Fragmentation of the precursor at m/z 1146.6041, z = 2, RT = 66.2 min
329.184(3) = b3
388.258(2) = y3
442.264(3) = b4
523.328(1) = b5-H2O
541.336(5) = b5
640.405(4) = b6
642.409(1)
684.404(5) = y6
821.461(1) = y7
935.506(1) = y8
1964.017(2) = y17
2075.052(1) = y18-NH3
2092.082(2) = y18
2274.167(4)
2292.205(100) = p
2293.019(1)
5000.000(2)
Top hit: SLQLVVLDC[Carbamidomethyl]DTINHPAQLQK
Assignment confidence: 0.90
Also possible: none in contention
Mods: carbamidomethylation on C9
Mass error: -0.3 ppm
Intensity explained: 94%
Backbone bonds with an ion: 9 of 19
Precursor neutral mass: 2291.194 Da
Stretches of unproven order: S1-L2, L7-I12, P15-Q17, L18-K20

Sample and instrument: Source organism: Adineta vaga. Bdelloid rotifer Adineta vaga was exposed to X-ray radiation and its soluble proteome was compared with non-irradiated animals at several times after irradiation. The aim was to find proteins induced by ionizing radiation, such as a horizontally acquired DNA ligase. Sample details: material: whole animal soluble protein extract. Digestion enzyme: trypsin. Instrument | timsTOF Pro.